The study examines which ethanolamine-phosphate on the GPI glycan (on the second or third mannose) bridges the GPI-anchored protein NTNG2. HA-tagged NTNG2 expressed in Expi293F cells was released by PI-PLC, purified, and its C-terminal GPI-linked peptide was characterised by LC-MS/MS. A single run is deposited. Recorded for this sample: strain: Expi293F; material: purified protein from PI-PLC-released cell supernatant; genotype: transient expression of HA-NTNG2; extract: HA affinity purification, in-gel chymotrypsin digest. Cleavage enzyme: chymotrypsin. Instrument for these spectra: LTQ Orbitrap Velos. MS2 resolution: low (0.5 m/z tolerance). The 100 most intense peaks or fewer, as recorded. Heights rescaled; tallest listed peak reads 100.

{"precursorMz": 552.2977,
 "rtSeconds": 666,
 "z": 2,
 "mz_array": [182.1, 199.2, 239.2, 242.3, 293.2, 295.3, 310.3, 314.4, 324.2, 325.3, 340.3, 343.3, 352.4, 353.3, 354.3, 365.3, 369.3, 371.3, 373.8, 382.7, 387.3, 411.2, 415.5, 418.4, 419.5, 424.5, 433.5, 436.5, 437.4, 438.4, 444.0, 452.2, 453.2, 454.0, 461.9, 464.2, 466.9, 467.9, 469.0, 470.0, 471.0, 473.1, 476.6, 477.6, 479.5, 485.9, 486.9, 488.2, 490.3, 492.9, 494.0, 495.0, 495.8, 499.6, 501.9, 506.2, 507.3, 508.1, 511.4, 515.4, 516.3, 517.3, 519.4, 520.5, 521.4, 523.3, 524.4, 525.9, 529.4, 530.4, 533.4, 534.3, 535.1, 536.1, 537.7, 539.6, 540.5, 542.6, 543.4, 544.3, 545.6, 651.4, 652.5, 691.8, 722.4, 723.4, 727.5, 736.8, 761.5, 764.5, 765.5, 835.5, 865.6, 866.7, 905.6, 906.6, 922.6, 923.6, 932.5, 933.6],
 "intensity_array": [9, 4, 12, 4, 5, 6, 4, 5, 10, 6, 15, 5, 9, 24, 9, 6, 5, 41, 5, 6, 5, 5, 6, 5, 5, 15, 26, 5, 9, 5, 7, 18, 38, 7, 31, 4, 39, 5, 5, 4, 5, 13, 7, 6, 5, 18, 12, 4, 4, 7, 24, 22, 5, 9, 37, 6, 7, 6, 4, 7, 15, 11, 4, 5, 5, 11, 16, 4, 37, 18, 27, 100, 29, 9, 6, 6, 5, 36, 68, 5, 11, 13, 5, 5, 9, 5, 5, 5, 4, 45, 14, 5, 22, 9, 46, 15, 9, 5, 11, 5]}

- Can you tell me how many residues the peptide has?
  Number of residues: 10.

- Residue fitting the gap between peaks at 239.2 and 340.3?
  The spacing comes out at 101.1. That corresponds to threonine (T), residue mass 101.0.

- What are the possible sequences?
  TPPRAQITGY
Certainty: high, 99%
Could also be: -

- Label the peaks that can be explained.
  m/z 182.1: y1
m/z 199.2: b2
m/z 239.2: y2
m/z 340.3: y3
m/z 433.5: b8^2+
m/z 453.2: y4
m/z 454.0: y4 isotope
m/z 461.9: b9^2+
m/z 501.9: y9^2+
m/z 523.3: b5
m/z 543.4: p-H2O^2+
m/z 651.4: b6
m/z 764.5: b7
m/z 765.5: b7 isotope
m/z 865.6: b8
m/z 866.7: b8 isotope
m/z 905.6: y8
m/z 906.6: y8 isotope
m/z 922.6: b9
m/z 923.6: b9 isotope